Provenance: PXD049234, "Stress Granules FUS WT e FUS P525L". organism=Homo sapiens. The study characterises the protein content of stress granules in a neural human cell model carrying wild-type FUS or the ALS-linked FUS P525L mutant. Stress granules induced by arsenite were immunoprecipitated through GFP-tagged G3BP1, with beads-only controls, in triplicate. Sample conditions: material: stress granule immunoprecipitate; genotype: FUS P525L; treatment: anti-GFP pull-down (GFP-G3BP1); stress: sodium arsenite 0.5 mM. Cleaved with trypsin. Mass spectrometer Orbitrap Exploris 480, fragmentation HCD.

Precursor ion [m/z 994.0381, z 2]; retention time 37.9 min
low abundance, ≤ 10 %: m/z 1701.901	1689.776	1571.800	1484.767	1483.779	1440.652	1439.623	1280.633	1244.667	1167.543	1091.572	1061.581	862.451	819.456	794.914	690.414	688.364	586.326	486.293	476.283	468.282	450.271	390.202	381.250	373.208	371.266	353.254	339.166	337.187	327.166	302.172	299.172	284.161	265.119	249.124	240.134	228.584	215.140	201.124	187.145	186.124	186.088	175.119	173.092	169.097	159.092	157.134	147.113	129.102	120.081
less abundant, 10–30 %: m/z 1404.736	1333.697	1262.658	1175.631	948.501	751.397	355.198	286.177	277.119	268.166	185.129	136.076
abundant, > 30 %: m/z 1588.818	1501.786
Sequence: IATISPAASNIEETLSTLR
Confidence: 99%
Close rivals: none close
Formula: C85H147N23O31; Calculated mass: 1986.0633 Da; Matched intensity: 73%; Bonds covered: 14 of 18; From protein: Kinesin-like protein KIF14 (KIF14, Q15058); Protein positions: 675-693; Taxon: Homo sapiens; Order taken from the database: I1-A2, T14-L15, S16-L18
Peak labels:
1501.786	y14
1588.818	y15
1262.658	y11
286.177	b3
751.397	y14 2+
268.166	b3-H2O
948.501	y8
1333.697	y12
1175.631	y10
185.129	b2
1404.736	y13
175.119	y1
1061.581	y9
187.145	int(TI-CO)
381.250	b4-H2O
819.456	y7
476.283	y4
201.124	int(IS)
373.208	int(ATIS)
690.414	y6
215.140	int(TI)
794.914	y15 2+
240.134	int(PAA)
1701.901	y16
302.172	int(TIS)
173.092	int(AT)
468.282	b5-H2O
157.134	a2
169.097	int(PA)
1484.767	y14-NH3
1280.633	b13-NH3
284.161	int(TIS-H2O)
1483.779	y14-H2O
327.166	int(SPAA)
1571.800	y15-NH3
486.293	b5